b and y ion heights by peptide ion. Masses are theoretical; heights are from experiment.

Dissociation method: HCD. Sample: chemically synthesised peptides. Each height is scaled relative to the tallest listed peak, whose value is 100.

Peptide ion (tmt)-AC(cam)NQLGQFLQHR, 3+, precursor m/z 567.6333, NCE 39
175.119 42.0 = y1
277.164 2.0 = y4++
301.207 43.0 = b1
312.178 27.0 = y2
350.698 5.0 = y5++
440.236 31.0 = y3
443.238 3.0 = y7++
461.238 57.0 = b2
499.780 2.0 = y8++
553.320 40.0 = y4
575.281 64.0 = b3
700.389 53.0 = y5
703.339 100.0 = b4
816.424 8.0 = b5
828.448 22.0 = y6
873.445 14.0 = b6
885.469 98.0 = y7
998.553 15.0 = y8
1001.504 8.0 = b7
1148.572 2.0 = b8

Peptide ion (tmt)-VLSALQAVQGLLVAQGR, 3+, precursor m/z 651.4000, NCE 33
175.119 6.0 = y1
232.140 11.0 = y2
360.199 16.0 = y3
431.236 46.0 = y4
442.323 5.0 = b2
529.355 6.0 = b3
530.305 54.0 = y5
600.392 75.0 = b4
643.389 45.0 = y6
713.476 37.0 = b5
756.473 19.0 = y7
813.494 100.0 = y8
841.534 36.0 = b6
912.572 53.0 = b7
941.553 85.0 = y9
1011.640 29.0 = b8
1040.621 13.0 = y10
1111.658 11.0 = y11

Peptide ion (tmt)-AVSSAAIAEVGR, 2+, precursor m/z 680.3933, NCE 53
175.119 82.0 = y1
232.140 18.0 = y2
301.207 100.0 = b1
331.209 44.0 = y3
400.276 35.0 = b2
487.308 28.0 = b3
531.289 9.0 = y5
574.340 53.0 = b4
644.373 8.0 = y6
645.377 80.0 = b5
715.410 7.0 = y7
716.414 68.0 = b6
829.498 7.0 = b7
960.511 4.0 = y10

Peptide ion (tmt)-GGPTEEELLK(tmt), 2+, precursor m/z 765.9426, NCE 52
287.192 100.0 = b1
344.213 92.0 = b2
376.276 52.0 = y1
441.266 10.0 = b3
489.360 16.0 = y2
542.314 24.0 = b4
602.444 5.0 = y3
671.356 40.0 = b5
731.486 1.0 = y4
800.399 28.0 = b6
929.441 11.0 = b7

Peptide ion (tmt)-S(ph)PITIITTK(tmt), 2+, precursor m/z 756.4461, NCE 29
376.276 11.0 = y1
397.169 100.0 = b1
477.323 8.0 = y2
558.365 2.0 = y8++
578.371 17.0 = y3
607.305 11.0 = b3
691.455 20.0 = y4
804.539 12.0 = y5
905.587 15.0 = y6
934.521 5.0 = b6
1018.671 1.0 = y7
1115.724 69.0 = y8

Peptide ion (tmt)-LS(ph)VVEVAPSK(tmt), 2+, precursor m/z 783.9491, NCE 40
343.254 34.0 = b1
376.276 29.0 = y1
463.308 9.0 = y2
510.253 4.0 = b2
560.361 100.0 = y3
631.398 44.0 = y4
708.389 3.0 = b4
730.466 15.0 = y5
837.432 3.0 = b5
859.509 12.0 = y6
936.500 2.0 = b6
958.577 10.0 = y7
1057.646 3.0 = y8

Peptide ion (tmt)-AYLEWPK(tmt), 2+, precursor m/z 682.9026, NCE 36
301.207 32.0 = b1
376.276 18.0 = y1
464.271 34.0 = b2
473.328 100.0 = y2
577.355 24.0 = b3
659.408 29.0 = y3
706.397 74.0 = b4
788.450 14.0 = y4
892.477 33.0 = b5
901.534 12.0 = y5
989.529 1.0 = b6
1064.598 13.0 = y6

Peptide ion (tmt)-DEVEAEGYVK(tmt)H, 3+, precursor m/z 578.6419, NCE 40
156.077 100.0 = y1
257.171 4.0 = y2++
306.705 4.0 = y3++
345.197 36.0 = b1
416.748 4.0 = y5++
474.240 16.0 = b2
513.335 20.0 = y2
573.308 12.0 = b3
612.403 5.0 = y3
702.351 20.0 = b4
773.388 11.0 = b5
789.924 3.0 = b10++
832.488 3.0 = y5
902.430 4.0 = b6
959.452 10.0 = b7
1122.515 3.0 = b8

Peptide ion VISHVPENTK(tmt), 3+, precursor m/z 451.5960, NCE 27
213.160 35.0 = b2
239.165 13.0 = y2++
317.190 6.0 = b6++
376.276 100.0 = y1
409.234 20.0 = y5++
437.251 57.0 = b4
477.323 55.0 = y2
536.319 39.0 = b5
570.814 41.0 = y8++
591.366 32.0 = y3
627.356 25.0 = y9++
762.414 19.0 = b7
817.462 61.0 = y5

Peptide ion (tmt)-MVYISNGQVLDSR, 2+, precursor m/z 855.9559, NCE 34
175.119 8.6 = y1
262.151 100.0 = y2
361.211 42.8 = b1
460.279 37.1 = b2
623.342 31.4 = b3
736.427 22.9 = b4
774.410 8.6 = y7
823.459 11.4 = b5
888.453 5.7 = y8
937.501 2.9 = b6
975.485 17.1 = y9
994.523 5.7 = b7
1088.569 14.3 = y10
1122.582 8.6 = b8
1221.650 8.6 = b9
1251.633 22.9 = y11
1350.701 20.0 = y12
1449.761 20.0 = b11